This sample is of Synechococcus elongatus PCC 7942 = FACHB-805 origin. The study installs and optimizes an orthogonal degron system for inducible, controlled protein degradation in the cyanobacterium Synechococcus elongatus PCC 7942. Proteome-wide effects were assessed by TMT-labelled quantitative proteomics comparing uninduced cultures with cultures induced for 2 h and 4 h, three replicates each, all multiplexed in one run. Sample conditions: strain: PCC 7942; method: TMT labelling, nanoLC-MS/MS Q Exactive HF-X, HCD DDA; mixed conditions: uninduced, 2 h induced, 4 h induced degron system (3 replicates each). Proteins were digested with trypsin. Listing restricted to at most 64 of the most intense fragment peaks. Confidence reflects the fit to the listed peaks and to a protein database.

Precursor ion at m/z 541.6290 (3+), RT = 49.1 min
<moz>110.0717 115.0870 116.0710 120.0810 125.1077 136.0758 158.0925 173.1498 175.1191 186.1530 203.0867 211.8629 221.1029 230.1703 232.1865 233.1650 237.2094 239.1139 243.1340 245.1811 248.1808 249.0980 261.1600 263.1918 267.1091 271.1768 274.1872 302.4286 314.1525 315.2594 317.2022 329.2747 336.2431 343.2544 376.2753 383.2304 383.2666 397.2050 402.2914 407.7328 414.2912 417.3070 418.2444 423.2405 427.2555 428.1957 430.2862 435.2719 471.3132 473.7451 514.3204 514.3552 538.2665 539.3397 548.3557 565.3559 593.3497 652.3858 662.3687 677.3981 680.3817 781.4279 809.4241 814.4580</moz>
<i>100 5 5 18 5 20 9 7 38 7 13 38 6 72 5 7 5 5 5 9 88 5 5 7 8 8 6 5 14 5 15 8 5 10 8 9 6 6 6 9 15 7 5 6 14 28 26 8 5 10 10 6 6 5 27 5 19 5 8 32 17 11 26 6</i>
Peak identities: {"y1 +R": 175.12, "y3 +FL": 435.27, "y4 +I": 548.36, "y5 +E": 677.40, "y6 +H": 814.46, "y6^2": 407.73, "b1 +[TMT6plex]-S": 317.20, "b2 +L": 430.29, "b3 +Y": 593.35, "b4 +S": 680.38, "b5 +E": 809.42, "b6^2 +H": 473.75, "b7^2 +E": 538.27, "y1-NH3": 158.09, "y2-NH3": 271.18, "y3-NH3": 418.24, "b4-H2O": 662.37, "a2": 402.29, "a3": 565.36, "a4": 652.39, "a5": 781.43, "internal IF-CO": 233.17, "internal EH-CO": 239.11, "internal EI": 243.13, "internal EH-H2O": 249.10, "internal IF": 261.16, "internal EH": 267.11, "immonium H": 110.07, "immonium F": 120.08, "immonium Y": 136.08, "cleaved tag": 230.17}
Putative peptide: [TMT6plex]-SLYSEHEIFLR, 0.99
Formula: C72[13C]4H116N17[15N]O21 | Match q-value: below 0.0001 | Protein: ATP-binding region, ATPase-like (SEM0037, Q79N42) | Location: 23-33 | Precursor neutral mass: 1621.865 Da | Order not shown by the fragments: F9-L10